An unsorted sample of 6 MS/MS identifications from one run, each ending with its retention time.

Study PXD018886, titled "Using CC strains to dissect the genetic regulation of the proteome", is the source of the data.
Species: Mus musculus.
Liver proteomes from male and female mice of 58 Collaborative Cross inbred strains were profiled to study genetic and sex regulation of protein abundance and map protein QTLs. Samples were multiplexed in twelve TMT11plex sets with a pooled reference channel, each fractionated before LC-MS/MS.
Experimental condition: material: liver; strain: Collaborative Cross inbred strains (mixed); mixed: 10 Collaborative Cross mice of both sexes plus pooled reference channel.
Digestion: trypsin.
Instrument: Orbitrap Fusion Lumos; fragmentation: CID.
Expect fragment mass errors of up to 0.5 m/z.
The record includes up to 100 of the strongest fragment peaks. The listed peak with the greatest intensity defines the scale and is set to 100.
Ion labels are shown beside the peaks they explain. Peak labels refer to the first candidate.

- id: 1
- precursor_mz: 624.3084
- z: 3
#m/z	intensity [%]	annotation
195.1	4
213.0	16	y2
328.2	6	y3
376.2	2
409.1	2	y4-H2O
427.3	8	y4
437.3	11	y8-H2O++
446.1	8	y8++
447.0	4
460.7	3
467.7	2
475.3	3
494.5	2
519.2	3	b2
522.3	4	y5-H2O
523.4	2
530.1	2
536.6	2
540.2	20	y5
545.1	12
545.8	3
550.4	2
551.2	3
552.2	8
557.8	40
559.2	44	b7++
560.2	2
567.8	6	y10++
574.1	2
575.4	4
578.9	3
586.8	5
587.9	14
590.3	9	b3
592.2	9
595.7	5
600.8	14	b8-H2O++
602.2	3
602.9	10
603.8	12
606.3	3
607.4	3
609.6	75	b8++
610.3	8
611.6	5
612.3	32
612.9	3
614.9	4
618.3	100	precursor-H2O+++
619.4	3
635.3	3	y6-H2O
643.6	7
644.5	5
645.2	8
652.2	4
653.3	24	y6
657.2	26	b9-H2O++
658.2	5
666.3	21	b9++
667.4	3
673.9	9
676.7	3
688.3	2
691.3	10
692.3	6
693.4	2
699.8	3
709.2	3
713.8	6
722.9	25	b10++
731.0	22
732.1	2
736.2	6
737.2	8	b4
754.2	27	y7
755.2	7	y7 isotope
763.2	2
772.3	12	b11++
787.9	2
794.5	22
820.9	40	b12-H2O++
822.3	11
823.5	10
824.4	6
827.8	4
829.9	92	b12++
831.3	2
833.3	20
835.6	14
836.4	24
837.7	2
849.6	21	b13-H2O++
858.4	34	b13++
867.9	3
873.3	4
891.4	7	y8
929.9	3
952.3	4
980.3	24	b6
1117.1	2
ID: (tmt)-C(cam)EAFGWHTIIVDGH
Estimated probability: 99%
Could also be: nothing close
Recorded at 43.7 min

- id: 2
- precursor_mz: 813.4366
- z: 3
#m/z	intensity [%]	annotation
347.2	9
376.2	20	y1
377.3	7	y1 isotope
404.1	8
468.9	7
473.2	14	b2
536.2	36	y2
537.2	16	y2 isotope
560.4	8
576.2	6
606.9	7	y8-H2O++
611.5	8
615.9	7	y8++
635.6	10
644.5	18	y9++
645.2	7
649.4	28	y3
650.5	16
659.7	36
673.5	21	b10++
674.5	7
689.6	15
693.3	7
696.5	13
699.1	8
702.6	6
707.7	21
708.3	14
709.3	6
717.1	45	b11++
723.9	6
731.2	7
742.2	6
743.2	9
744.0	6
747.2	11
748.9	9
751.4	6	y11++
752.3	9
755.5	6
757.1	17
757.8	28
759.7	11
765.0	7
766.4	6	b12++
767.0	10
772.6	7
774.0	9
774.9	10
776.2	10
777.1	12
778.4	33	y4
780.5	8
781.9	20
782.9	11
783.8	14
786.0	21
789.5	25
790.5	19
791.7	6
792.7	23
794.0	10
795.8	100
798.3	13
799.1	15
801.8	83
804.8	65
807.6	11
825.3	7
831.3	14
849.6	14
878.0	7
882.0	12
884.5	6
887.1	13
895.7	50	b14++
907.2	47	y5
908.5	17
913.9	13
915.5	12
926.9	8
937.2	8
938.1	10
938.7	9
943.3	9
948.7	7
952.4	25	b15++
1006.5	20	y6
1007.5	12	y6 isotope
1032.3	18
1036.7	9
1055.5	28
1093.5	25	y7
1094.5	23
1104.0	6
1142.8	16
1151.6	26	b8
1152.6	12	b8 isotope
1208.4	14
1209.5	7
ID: (tmt)-GWHTIIVDGHSVEELC(cam)K(tmt)
Estimated probability: 99%
Could also be: nothing close
Recorded at 39.3 min

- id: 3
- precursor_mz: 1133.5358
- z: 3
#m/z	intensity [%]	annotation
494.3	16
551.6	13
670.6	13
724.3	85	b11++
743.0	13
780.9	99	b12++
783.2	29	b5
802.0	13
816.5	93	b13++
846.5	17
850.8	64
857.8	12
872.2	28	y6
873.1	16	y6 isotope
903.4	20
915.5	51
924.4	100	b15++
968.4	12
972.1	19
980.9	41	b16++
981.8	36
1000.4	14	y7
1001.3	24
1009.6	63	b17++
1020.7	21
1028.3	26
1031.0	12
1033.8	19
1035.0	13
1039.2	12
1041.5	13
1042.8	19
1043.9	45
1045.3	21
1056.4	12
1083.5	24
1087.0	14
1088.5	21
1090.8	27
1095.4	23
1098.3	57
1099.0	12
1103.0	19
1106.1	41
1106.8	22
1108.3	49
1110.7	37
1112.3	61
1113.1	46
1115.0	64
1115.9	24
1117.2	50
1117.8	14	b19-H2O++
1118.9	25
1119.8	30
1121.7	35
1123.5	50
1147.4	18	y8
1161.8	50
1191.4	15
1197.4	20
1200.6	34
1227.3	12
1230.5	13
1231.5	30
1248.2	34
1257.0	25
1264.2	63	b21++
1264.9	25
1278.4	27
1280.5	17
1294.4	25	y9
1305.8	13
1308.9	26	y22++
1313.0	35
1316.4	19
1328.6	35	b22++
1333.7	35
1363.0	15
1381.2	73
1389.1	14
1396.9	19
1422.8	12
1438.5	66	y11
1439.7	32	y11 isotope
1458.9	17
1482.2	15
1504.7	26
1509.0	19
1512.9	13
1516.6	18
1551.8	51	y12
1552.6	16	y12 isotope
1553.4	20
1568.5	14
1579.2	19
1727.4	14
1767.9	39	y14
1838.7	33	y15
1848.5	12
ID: (tmt)-PFGHDHLSAQQLASELGSFFQEEEM(ox)YR
Estimated probability: 99%
Could also be: nothing close
Recorded at 118.1 min

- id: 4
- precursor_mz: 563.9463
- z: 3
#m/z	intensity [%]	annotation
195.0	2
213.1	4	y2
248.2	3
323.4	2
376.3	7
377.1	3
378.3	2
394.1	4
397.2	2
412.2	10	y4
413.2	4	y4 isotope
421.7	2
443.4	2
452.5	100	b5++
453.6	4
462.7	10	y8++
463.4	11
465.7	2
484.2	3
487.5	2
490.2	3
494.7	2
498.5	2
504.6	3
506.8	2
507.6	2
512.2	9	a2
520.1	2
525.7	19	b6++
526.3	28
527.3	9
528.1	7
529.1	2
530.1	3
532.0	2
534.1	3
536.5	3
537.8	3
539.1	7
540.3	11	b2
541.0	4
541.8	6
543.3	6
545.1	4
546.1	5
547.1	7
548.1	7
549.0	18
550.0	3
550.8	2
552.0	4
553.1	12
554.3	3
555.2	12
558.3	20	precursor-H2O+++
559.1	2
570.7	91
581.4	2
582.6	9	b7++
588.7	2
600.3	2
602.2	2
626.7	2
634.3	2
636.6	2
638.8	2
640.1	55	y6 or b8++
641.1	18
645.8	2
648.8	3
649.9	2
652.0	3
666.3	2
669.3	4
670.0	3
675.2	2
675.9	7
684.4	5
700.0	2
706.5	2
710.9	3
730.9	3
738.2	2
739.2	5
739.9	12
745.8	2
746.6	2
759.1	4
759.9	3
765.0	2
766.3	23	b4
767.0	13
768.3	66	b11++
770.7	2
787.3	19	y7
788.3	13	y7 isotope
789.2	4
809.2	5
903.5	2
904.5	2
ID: (tmt)-FYPEHFLDAQGH
Estimated probability: 99%
Could also be: nothing close
Recorded at 36.2 min

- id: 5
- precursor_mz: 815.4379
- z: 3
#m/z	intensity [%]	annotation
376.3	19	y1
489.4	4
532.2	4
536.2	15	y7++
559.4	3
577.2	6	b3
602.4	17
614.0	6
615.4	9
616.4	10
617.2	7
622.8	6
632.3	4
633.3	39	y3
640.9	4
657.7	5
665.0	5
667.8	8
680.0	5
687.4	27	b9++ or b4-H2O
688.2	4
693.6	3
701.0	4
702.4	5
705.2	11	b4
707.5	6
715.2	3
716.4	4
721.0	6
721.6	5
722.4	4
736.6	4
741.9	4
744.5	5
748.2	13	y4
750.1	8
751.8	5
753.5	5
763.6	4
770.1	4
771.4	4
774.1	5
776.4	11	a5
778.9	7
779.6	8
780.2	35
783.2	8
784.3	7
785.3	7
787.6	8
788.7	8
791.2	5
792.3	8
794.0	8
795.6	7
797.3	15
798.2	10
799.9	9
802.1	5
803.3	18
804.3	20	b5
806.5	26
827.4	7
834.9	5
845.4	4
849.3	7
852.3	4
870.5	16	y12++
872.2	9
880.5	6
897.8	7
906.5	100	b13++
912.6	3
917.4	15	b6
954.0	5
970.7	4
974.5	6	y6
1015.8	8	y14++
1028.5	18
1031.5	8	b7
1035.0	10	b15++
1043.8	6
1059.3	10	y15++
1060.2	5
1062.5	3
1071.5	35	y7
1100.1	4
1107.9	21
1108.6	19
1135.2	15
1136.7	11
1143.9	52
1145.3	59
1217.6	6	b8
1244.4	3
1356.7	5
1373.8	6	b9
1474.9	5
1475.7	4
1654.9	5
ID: (tmt)-PSYQVINWRPPEDQEK(tmt)
Estimated probability: 99%
Could also be: nothing close
Recorded at 35.5 min

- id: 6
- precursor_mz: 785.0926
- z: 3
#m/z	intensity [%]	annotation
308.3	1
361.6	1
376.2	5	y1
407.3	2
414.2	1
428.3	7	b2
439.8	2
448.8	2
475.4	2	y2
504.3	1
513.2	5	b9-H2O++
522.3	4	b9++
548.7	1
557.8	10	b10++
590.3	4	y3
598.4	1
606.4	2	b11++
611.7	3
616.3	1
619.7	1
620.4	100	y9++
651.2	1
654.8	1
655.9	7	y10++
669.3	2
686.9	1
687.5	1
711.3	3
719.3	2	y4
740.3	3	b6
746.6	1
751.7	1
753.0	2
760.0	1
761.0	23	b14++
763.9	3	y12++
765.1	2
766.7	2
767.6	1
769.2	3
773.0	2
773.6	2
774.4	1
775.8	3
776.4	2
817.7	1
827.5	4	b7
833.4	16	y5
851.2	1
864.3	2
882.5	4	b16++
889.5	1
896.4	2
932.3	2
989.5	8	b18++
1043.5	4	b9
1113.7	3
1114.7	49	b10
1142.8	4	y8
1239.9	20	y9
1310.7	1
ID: (tmt)-PTPGSASSEAPPLVNEDVK(tmt)
Estimated probability: 99%
Could also be: nothing close
Recorded at 26.4 min